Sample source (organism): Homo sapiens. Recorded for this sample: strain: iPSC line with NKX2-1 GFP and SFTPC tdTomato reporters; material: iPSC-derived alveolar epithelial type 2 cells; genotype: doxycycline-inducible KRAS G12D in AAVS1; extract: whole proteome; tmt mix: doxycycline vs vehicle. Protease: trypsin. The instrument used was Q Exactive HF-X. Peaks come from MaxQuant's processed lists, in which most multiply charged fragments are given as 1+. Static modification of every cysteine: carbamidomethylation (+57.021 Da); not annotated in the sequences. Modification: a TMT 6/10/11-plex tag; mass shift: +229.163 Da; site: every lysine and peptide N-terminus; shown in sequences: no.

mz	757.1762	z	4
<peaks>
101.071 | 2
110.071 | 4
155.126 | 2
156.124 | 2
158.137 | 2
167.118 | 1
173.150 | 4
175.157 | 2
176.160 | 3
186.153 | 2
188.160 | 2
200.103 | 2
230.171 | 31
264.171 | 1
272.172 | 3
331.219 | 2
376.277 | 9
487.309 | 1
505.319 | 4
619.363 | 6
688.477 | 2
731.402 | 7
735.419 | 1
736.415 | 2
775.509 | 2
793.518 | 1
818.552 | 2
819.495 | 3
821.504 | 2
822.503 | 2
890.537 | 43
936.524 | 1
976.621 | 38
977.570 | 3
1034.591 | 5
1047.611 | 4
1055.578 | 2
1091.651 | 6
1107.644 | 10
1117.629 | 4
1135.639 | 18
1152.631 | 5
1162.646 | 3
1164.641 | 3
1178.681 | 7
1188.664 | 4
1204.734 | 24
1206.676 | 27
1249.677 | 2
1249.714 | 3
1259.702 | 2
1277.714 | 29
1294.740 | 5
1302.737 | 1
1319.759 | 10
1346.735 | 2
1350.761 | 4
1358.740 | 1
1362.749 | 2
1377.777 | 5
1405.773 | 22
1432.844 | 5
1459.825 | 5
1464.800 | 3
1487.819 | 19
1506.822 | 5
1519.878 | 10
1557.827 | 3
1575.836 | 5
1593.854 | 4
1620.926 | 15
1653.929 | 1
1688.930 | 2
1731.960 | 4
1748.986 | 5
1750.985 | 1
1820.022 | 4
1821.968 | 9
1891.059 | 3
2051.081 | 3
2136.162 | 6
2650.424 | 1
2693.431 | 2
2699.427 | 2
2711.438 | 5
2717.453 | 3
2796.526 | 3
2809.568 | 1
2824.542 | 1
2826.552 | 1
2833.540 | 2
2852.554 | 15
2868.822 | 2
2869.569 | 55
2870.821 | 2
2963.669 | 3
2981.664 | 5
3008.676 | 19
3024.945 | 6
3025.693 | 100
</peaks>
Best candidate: TKSDSGTAAQTSLDIDKNEK, 99%
Modifications: only the fixed ones
Formula: C117[13C]16H225N29[15N]4O45
Precursor mass error: +0.2 ppm
Explained intensity: 67%
Bonds covered: 19 of 19
Precursor neutral mass: 3024.676 Da
Residues whose order the peaks leave open: none
What each peak is:
- 3025.693: precursor
- 890.537: b4
- 976.621: y4
- 230.171: intact tag
- 1277.714: b9
- 1206.676: b8
- 1204.734: y6
- 1405.773: b10
- 1135.639: b7
- 1620.926: y10
- 1319.759: y7
- 1519.878: y9
- 1107.644: a7
- 376.277: y1
- 1821.968: b14
- 1178.681: a8
- 1091.651: y5
- 2136.162: y16
- 619.363: y3
- 1377.777: a10
- 1034.591: b6
- 1506.822: b11
- 1748.986: y11
- 1575.836: b12-H2O
- 1432.844: y8
- 1731.960: y11-NH3
- 1188.664: b8-H2O
- 505.319: y2
- 1820.022: y12
- 1117.629: b7-H2O
- 1593.854: b12
- 1891.059: y13
- 1249.714: a9
- 977.570: b5
- 101.071: imm. Q
- 331.219: b1
- 200.103: int(AQ)
- 688.477: b2
- 775.509: b3
- 1688.930: b13-H2O
- 1259.702: b9-H2O
- 2650.424: b19
- 1302.737: y7-NH3
- 487.309: y2-H2O